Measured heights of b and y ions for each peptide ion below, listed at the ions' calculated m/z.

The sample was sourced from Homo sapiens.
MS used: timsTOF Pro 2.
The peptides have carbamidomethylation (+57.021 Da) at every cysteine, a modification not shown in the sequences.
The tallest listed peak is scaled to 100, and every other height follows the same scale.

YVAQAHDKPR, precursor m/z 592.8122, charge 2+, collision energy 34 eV
263.139   12 b2, 272.172   63 y2
334.176   12 b3, 400.267   87 y3
515.294   100 y4, 652.353   69 y5
723.390   12 y6, 785.358   51 b7
851.448   43 y7, 922.485   66 y8

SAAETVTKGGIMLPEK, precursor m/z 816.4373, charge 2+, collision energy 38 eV
359.156   15 b4, 373.208   100 y3
460.204   17 b5, 486.292   17 y4
559.272   9 b6, 617.333   14 y5
660.320   24 b7, 730.417   29 y6
787.438   4 y7, 844.460   16 y8
845.436   5 b9, 972.555   40 y9
1015.542   4 b11, 1073.602   19 y10
1146.582   5 b12, 1172.671   5 y11
1259.666   44 b13, 1273.718   21 y12
1485.762   4 b15

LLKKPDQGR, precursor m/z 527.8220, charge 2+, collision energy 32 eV
360.199   42 y3, 475.226   23 y4
483.365   25 b4, 572.279   100 y5
695.445   23 b6, 700.374   93 y6
828.469   53 y7

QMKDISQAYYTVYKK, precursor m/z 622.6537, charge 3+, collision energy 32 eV
260.106   100 b2, 275.208   60 y2
319.697   62 y5++, 438.271   100 y3
451.724   52 b8++, 482.761   80 y7++
518.279   34 y8++, 537.340   30 y4
638.387   24 y5, 703.344   25 b6
796.377   91 b13++, 801.451   30 y6
902.440   13 b8, 1035.551   26 y8